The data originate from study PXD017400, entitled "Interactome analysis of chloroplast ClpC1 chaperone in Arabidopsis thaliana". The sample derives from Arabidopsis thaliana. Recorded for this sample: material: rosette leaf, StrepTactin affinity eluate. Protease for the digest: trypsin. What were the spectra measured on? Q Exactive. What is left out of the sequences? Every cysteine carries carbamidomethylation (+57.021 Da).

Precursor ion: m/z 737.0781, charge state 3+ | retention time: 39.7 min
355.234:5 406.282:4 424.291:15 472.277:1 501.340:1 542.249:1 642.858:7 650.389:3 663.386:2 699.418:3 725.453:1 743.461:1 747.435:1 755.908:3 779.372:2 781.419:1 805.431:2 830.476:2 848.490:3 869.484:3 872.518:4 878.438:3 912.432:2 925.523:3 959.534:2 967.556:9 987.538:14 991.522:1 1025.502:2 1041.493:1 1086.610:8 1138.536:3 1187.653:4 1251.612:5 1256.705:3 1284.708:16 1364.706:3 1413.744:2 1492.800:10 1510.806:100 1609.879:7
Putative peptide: FQPVKVPEPTVDET(+27.99)IQILK
Confidence: probable
Runners-up: nothing close
PTMs: formylation on T14
Monoisotopic mass: 2208.2042 Da
Error: +3.7 ppm
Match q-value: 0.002
Protein match: Chaperone protein ClpC1, chloroplastic (CLPC1, Q9FI56)
Position in protein: 428-446
Taxon: Arabidopsis thaliana
Annotated peaks: {"355.234": "int(IQI)", "424.291": "int(PVKV)", "501.340": "y4", "542.249": "int(PTVDE)", "642.858": "y11 2+", "650.389": "int(PVKVPE)", "699.418": "b6", "725.453": "y6-H2O", "743.461": "y6", "755.908": "y13 2+", "805.431": "y14 2+", "869.484": "y15 2+", "872.518": "y7", "925.523": "b8", "967.556": "y17 2+", "987.538": "y8", "1086.610": "y9", "1187.653": "y10", "1284.708": "y11", "1413.744": "y12", "1492.800": "y13-H2O", "1510.806": "y13", "1609.879": "y14"}